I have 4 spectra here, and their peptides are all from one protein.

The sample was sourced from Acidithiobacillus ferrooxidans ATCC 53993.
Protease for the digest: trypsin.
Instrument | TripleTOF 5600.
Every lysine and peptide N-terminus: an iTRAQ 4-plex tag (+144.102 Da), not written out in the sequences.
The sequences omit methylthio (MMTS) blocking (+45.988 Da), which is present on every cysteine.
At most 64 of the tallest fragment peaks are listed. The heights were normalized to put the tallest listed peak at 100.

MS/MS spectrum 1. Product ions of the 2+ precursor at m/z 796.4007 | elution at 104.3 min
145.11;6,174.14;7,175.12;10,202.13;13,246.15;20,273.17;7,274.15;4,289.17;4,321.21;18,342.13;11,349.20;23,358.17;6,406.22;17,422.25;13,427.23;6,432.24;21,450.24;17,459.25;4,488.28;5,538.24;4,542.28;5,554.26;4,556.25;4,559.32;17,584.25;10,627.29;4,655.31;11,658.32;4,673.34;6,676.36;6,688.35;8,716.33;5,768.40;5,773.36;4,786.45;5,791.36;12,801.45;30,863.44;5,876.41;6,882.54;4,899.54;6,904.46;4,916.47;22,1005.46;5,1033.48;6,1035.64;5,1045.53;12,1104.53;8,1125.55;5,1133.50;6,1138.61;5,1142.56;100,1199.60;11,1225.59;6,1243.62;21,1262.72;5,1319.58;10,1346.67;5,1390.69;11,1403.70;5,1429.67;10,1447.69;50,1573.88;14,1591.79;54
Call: GFTPEDLEAIEAR
Assignment confidence: 0.99
Peak labels:
1142.56 → y10+
801.45 → y7+
349.20 → b2+
916.47 → y8+
432.24 → b3-H2O+
1243.62 → y11+
246.15 → y2+
321.21 → a2+
450.24 → b3+
559.32 → y5+
422.25 → a3+
202.13 → b1+
791.36 → b6+
1045.53 → y9+
342.13 → internal PED
1390.69 → y12+
1199.60 → b10-H2O+
175.12 → y1+
1104.53 → b9+
688.35 → y6+
174.14 → a1+
1033.48 → b8+
145.11 → tag ion
358.17 → y3-NH3+
1225.59 → y11-H2O+
488.28 → y4+
1125.55 → y10-NH3+
1346.67 → b11+
904.46 → b7+
773.36 → b6-H2O+

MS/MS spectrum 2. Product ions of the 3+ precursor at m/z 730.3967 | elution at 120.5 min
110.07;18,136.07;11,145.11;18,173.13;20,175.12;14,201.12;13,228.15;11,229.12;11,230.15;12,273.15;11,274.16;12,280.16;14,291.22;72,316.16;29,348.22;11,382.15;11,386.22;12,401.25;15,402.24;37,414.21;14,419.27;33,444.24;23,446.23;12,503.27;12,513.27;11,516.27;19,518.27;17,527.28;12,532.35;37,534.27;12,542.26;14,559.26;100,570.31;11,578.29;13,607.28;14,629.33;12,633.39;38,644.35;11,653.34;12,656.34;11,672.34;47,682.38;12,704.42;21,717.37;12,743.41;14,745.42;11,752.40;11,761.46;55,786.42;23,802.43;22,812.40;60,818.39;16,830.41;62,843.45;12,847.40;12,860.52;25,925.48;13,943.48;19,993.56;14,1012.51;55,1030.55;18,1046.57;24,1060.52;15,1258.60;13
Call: NGQDLGTLSIDAVGATLQK
Assignment confidence: 0.99
Peak labels:
559.26 → b4+
291.22 → y1+
830.41 → b7+
812.40 → b7-H2O+
761.46 → y6+
1012.51 → b9-H2O+
672.34 → b5+
402.24 → y2-NH3+
532.35 → y3+
419.27 → y2+
860.52 → y7+
1046.57 → y9+
444.24 → b3+
943.48 → b8+
925.48 → b8-H2O+
644.35 → a5+
229.12 → internal DL

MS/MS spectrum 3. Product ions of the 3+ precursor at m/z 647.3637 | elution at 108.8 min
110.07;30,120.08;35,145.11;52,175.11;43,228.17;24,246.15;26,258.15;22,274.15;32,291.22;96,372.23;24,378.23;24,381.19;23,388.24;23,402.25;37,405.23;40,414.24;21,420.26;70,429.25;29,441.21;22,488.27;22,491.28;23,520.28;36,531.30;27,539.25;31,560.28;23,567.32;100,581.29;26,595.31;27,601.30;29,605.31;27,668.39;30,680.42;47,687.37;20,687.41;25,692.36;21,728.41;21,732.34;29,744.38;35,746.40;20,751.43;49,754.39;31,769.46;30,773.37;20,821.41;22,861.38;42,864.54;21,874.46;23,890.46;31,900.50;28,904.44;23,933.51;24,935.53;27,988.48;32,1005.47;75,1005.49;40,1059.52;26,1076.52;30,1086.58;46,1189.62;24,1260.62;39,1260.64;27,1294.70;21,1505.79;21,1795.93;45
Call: EMLSREDAIALFEK
Assignment confidence: 0.90
Peak labels:
567.32 → y3+
291.22 → y1+
1005.47 → b7+
420.26 → y2+
145.11 → tag ion
751.43 → y5+
680.42 → y4+
402.25 → y2-H2O+
744.38 → b5-NH3+
120.08 → imm. F
274.15 → b1+
890.46 → b6+
1076.52 → b8+
1260.64 → b10+
605.31 → b4+
595.31 → b9++
246.15 → a1+
1189.62 → b9+
864.54 → y6+
687.37 → b11++

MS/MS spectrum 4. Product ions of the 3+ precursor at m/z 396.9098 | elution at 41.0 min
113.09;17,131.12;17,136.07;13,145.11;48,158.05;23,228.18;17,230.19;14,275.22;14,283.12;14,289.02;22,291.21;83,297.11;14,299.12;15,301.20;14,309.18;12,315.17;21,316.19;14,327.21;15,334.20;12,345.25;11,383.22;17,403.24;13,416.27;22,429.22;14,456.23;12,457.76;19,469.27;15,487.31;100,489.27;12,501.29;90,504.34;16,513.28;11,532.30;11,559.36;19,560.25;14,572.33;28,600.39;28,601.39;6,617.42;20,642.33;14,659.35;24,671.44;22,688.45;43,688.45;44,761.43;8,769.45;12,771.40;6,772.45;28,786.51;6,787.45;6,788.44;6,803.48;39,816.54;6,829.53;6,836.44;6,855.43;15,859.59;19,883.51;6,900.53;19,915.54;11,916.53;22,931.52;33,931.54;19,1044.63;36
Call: IQDAIGRK
Assignment confidence: 0.99
Peak labels:
487.31 → y3-NH3+
501.29 → b3+
291.21 → y1+
145.11 → tag ion
688.45 → y5+
803.48 → y6+
600.39 → y4-NH3+
572.33 → b4+
671.44 → y5-NH3+
617.42 → y4+
931.54 → y7+
457.76 → y7-NH3++
504.34 → y3+
327.21 → internal IGR

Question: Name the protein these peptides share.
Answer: Threonine--tRNA ligase (thrS, B5EN57).

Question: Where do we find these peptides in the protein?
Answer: GFTPEDLEAIEAR (111-123), EMLSREDAIALFEK (137-150), IQDAIGRK (471-478), NGQDLGTLSIDAVGATLQK (613-631).

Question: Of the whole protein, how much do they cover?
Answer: The peptides include 54 of the 644 residues of the protein (8%).